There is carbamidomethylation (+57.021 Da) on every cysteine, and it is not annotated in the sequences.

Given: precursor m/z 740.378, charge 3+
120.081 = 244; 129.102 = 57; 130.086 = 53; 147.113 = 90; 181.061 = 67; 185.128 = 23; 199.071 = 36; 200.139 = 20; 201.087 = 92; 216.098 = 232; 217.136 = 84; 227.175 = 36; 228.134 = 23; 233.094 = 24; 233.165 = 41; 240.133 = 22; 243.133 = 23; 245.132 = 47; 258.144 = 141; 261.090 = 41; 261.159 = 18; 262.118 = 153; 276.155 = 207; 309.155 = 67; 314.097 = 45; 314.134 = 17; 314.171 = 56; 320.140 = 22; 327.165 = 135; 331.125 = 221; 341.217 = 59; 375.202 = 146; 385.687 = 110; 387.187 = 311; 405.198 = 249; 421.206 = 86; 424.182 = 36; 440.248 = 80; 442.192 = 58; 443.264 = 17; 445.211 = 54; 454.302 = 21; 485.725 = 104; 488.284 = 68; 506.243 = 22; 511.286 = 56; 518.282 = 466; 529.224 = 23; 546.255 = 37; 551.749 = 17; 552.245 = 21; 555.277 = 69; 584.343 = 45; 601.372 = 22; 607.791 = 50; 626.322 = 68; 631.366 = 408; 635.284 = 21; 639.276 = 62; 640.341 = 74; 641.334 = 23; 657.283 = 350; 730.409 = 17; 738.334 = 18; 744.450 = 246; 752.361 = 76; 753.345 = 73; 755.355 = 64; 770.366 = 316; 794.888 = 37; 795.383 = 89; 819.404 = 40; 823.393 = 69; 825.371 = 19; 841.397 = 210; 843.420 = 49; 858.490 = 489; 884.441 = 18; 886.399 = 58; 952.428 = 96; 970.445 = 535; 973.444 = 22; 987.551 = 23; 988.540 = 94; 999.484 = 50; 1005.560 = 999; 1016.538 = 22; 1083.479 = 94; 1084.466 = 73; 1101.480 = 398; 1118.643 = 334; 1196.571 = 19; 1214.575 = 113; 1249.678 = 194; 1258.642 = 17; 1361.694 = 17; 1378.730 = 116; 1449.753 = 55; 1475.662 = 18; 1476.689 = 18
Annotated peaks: 120.081: immonium F, 129.102: y1-H2O, 130.086: y1-NH3, 147.113: y1, 185.128: internal LA, 199.071: b2-NH3, 200.139: internal NL-CO, 201.087: internal AE, 216.098: b2, 217.136: internal MI-CO, 227.175: internal LL, 228.134: internal NL, 233.094: internal EM-CO, 233.165: internal IF-CO, 243.133: internal LE, 245.132: internal MI, 258.144: y2-H2O, 261.090: internal EM, 261.159: internal IF, 262.118: internal FN, 276.155: y2, 309.155: internal PTQ-H2O, 314.097: b3-NH3, 314.134: internal DPT, 314.171: internal LAE, 327.165: internal PTQ, 331.125: b3, 341.217: internal NLL, 375.202: internal IFN, 387.187: y3-H2O, 405.198: y3, 440.248: internal PTQL, 442.192: internal QDPT, 445.211: internal LAEM, 454.302: internal NLLL, 488.284: internal IFNL, 506.243: internal MIFN, 511.286: internal PTQLA, 518.282: y4, 529.224: b5, 631.366: y5, 639.276: b6-H2O, 657.283: b6, 744.450: y6, 752.361: b7-H2O, 753.345: b7-NH3, 770.366: b7, 823.393: b8-H2O, 841.397: b8, 858.490: y7, 952.428: b9-H2O, 970.445: b9, 987.551: y8-H2O, 988.540: y8-NH3, 1005.560: y8, 1083.479: b10-H2O, 1084.466: b10-NH3, 1101.480: b10, 1118.643: y9, 1214.575: b11, 1249.678: y10, 1361.694: y11-NH3, 1378.730: y11, 1449.753: y12
Hits:
  SQDPTQLAEMIFNLLLEEK (99%)
Molecular formula: C98H159N23O33S
Theoretical neutral mass: 2218.1191 Da
From protein: Signal transducer and activator of transcription 2 (STAT2, P52630)
Order taken from the database: S1-Q2, P4-T5

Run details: Sampled organism(s): Homo sapiens. Method used for fragmentation: HCD.